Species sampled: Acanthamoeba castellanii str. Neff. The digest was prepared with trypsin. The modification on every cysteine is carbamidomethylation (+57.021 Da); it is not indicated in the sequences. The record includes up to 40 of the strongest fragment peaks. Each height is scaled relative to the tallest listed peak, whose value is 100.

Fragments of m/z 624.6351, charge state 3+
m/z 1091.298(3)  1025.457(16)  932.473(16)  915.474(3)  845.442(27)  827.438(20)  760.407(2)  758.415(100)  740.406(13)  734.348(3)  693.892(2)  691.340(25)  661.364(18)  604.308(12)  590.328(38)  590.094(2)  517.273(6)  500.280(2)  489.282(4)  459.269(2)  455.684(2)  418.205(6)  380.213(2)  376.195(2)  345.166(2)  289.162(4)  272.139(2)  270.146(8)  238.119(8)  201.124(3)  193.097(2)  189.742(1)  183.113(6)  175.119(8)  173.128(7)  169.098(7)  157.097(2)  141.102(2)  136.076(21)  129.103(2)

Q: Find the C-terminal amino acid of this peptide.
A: R, arginine.

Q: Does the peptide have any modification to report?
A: Yes, as follows: oxidation on M6.

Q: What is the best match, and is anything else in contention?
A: KSVANM(+15.99)SLGGGYSSVENR, very high

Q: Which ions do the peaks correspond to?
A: 136.076 Imm-Y; 175.119 y1; 272.139 y2-NH3; 289.162 y2; 418.205 y3; 500.280 b5; 517.273 y4; 604.308 y5; 691.340 y6; 734.348 b7; 1025.457 y10

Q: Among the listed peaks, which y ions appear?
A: y1, y2, y3, y4, y5, y6 and y10.

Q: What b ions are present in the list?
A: b5 and b7.